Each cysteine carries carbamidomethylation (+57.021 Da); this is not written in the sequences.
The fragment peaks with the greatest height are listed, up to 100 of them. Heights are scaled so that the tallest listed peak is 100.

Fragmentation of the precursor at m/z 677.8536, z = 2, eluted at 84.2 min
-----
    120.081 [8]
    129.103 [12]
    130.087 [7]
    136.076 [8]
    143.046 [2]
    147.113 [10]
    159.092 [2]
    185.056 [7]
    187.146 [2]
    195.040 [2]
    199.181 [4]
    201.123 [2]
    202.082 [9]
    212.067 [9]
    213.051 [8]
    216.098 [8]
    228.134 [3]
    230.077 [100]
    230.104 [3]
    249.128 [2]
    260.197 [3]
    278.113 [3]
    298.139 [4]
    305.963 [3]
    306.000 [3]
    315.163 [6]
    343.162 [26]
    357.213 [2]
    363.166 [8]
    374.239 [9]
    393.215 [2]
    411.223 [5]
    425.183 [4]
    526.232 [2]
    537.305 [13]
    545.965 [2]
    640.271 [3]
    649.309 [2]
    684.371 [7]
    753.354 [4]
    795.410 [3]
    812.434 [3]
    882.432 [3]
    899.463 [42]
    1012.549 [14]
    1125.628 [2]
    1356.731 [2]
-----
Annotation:
- 147.11: y1 +K
- 260.20: y2 +I
- 374.24: y3 +N
- 537.31: y4 +Y
- 684.37: y5 +F
- 812.43: y6 +Q
- 899.46: y7 +S
- 1012.55: y8 +I
- 1125.63: y9 +L
- 230.08: b2 +DN
- 343.16: b3 +L
- 129.10: y1-H2O
- 130.09: y1-NH3
- 357.21: y3-NH3
- 795.41: y6-NH3
- 882.43: y7-NH3
- 212.07: b2-H2O
- 213.05: b2-NH3
- 202.08: a2
- 315.16: a3
- 201.12: internal-IS
- 216.10: internal-SQ
- 228.13: internal-NL
- 278.11: internal-YN
- 363.17: internal-SQF
- 425.18: internal-FYN
- 526.23: internal-SQFY
- 120.08: immonium F
- 136.08: immonium Y
Top candidate: DNLISQFYNIK
ID confidence: high, 99%
Modifications: none | Error: -0.2 ppm | Share of listed intensity explained: 87% | Bond coverage: 9 of 10 | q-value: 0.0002 | Protein: Oxidoreductase, Fe-S subunit (CD630_14140, Q18BT3) | Organism: Clostridioides difficile | Residues the ladder does not order: D1-N2

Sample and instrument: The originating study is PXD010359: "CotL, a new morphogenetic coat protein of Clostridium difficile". The biological material was derived from Clostridioides difficile 630. Sample details: strain: 630; material: spores; extract: total spore proteins, urea 8 M. The proteins were cleaved with trypsin. Recorded with HCD fragmentation (instrument: Q Exactive HF).